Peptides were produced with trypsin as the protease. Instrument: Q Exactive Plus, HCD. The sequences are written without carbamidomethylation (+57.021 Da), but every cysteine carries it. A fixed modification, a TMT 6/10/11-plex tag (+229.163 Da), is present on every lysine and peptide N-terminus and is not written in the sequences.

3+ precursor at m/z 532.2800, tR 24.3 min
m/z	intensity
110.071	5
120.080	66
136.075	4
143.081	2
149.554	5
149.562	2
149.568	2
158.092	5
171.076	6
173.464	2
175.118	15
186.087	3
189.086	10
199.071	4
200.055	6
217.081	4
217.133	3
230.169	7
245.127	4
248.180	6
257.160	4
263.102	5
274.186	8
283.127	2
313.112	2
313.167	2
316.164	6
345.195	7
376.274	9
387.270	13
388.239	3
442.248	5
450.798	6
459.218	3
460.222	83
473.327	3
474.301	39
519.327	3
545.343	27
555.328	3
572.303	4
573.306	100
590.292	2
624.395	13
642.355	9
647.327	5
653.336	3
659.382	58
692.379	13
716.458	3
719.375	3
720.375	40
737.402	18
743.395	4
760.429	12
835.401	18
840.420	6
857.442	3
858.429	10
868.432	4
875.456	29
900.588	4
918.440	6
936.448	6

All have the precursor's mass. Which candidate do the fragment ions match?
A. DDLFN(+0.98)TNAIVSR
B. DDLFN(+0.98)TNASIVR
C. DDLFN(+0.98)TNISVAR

DDLFN(+0.98)TNASIVR, listed as B. Ion matches (b and y): 12 for A, 14 for B and 11 for C.

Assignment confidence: 99%
Identified fragments: 120.080 [immonium F]; 158.092 [y1-NH3]; 175.118 [y1]; 186.087 [int(NA)]; 189.086 [int(N(+0.98)T-CO)]; 199.071 [int(N(+0.98)T-H2O)]; 217.081 [int(N(+0.98)T)]; 230.169 [intact tag]; 257.160 [y2-NH3]; 263.102 [int(FN(+0.98))]; 274.186 [y2]; 345.195 [b1]; 387.270 [y3]; 460.222 [b2]; 474.301 [y4]; 545.343 [y5]; 573.306 [b3]; 642.355 [y6-NH3]; 659.382 [y6]; 692.379 [a4]; 720.375 [b4]; 760.429 [y7]; 835.401 [b5]; 857.442 [y8-H2O]; 858.429 [y8-NH3]; 875.456 [y8]; 918.440 [b6-H2O]; 936.448 [b6]